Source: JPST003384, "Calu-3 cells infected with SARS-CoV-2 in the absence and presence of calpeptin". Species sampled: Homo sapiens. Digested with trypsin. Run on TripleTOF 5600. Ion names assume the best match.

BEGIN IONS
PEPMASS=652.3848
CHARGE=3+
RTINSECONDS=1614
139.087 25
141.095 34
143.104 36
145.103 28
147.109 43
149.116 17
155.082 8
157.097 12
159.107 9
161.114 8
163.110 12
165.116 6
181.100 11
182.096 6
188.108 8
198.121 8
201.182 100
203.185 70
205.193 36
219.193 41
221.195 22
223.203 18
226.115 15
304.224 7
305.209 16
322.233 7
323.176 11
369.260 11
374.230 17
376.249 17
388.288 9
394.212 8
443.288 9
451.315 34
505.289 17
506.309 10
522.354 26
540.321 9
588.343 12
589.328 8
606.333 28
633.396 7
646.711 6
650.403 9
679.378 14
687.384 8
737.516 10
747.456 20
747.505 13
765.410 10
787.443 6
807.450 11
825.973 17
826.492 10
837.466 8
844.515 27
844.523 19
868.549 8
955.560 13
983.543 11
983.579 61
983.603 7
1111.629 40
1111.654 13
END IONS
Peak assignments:
| m/z | ion |
|---|---|
| 983.579 | b3+ |
| 1111.629 | b4+ |
| 451.315 | y1+ |
| 522.354 | y2+ |
| 747.456 | y4+ |
| 844.523 | y5+ |
| 374.230 | y4++ |
| 305.209 | intact tag |
| 955.560 | y6-NH3+ |
| 369.260 | b1++ |
| 737.516 | b1+ |
| 650.403 | y3+ |
| 868.549 | b2+ |
| 633.396 | y3-NH3+ |
| 646.711 | precursor-NH3+++ |
Best match: [iTRAQ8plex]-K[iTRAQ8plex]MDQPPQAK[iTRAQ8plex] - firm, 99%
Modifications: an iTRAQ 8-plex tag on the N-terminus, an iTRAQ 8-plex tag on K1 and an iTRAQ 8-plex tag on K9; Elemental formula: C65[13C]21H147N22[15N]3O23S; Monoisotopic mass: 1954.1438 Da; Matched intensity: 25%; Bonds covered: 8 of 8